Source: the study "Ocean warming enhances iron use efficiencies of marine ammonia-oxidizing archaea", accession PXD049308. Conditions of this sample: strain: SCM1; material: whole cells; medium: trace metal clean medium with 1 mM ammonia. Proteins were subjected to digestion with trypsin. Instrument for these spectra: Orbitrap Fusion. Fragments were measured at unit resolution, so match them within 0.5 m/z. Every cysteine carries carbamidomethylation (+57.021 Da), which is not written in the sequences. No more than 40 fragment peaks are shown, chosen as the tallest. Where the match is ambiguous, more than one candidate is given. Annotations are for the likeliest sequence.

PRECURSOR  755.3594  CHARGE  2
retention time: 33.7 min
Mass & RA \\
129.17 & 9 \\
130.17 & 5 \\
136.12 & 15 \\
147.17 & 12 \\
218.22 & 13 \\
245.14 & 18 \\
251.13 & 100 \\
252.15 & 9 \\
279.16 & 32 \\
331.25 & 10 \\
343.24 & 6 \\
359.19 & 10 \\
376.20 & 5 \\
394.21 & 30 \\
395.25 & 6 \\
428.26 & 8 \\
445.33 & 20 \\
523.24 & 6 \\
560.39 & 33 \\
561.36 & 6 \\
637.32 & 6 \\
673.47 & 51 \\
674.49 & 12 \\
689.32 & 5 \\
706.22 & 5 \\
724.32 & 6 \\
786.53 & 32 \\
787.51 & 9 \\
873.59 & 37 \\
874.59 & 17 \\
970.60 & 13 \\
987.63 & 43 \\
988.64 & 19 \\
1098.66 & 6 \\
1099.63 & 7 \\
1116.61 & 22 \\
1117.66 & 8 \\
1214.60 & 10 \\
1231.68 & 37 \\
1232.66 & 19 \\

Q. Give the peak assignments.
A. 147.17 [y1]; 218.22 [y2]; 331.25 [y3]; 445.33 [y4]; 560.39 [y5]; 673.47 [y6]; 786.53 [y7]; 873.59 [y8]; 987.63 [y9]; 1116.61 [y10]; 1231.68 [y11]; 279.16 [b2]; 394.21 [b3]; 523.24 [b4]; 637.32 [b5]; 724.32 [b6]; 129.17 [y1-H2O]; 970.60 [y9-NH3]; 1098.66 [y10-H2O]; 1099.63 [y10-NH3]; 1214.60 [y11-NH3]; 376.20 [b3-H2O]; 706.22 [b6-H2O]; 251.13 [a2]; 136.12 [imm. Y]; 395.25 [b3 isotope]; 561.36 [y5 isotope]; 674.49 [y6 isotope]; 787.51 [y7 isotope]; 874.59 [y8 isotope]; 988.64 [y9 isotope]; 1117.66 [y10 isotope]; 1232.66 [y11 isotope]

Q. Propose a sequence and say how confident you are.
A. DYDENSLLDNLAK 99%

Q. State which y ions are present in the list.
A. y1, y2, y3, y4, y5, y6, y7, y8, y9, y10 and y11.

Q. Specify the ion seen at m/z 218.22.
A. What appears at m/z 218.22 is y2, namely the last 2 residues (AK), charge 1+.